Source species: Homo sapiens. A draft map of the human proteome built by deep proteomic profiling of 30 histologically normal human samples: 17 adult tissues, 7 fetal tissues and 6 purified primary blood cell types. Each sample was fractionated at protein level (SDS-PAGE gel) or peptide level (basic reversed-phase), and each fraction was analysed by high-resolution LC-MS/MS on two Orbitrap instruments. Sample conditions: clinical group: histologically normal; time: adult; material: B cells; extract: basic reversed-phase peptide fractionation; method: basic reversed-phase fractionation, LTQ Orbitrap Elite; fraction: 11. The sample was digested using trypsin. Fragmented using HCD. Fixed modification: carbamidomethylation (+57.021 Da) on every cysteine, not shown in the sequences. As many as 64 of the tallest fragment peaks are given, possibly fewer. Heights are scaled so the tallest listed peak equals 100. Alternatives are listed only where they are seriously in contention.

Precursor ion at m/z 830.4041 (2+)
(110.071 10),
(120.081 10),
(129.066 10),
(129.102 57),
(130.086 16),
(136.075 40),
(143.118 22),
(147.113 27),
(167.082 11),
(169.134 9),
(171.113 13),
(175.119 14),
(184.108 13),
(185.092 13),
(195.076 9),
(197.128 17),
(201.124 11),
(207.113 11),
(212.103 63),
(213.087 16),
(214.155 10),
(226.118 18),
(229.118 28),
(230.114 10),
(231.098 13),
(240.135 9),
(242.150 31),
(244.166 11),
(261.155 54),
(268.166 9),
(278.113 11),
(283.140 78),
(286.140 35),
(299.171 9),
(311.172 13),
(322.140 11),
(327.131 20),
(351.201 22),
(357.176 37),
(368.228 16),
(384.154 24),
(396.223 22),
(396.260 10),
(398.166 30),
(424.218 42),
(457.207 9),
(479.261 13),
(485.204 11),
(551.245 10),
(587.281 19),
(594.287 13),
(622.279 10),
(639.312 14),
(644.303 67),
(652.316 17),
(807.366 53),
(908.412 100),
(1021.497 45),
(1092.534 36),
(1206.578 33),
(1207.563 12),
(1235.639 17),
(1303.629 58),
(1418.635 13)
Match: AGIDPNAITYGYYNK
How sure: high
Mods: none
Formula: C76H110N18O24
Error: -0.2 ppm
Cleavages seen: 13 of 14
From protein: C-myc promoter-binding protein (DENND4A, Q7Z401)
Observed mass: 1658.794 Da
Fragment matches: b2 (129.07); y1-H2O (129.10); y1-NH3 (130.09); Y immonium (136.08); int. GI-CO (143.12); y1 (147.11); int. GI (171.11); int. PN-CO (184.11); int. DP-CO (185.09); int. ID-CO (201.12); int. PN (212.10); int. DP (213.09); a3 (214.16); int. ID (229.12); b3 (242.15); y2 (261.16); int. YN (278.11); int. PNA (283.14); int. GID (286.14); int. NAI (299.17); int. TYG (322.14); int. YY (327.13); b4 (357.18); int. YGY (384.15); int. PNAI (396.22); int. DPNA (398.17); y3 (424.22); int. TYGY (485.20); b6-NH3 (551.25); y4 (587.28); b7-NH3 (622.28); b7 (639.31); y5 (644.30); y11++ (652.32); y6 (807.37); y7 (908.41); y8 (1021.50); y9 (1092.53); y10 (1206.58); y11 (1303.63)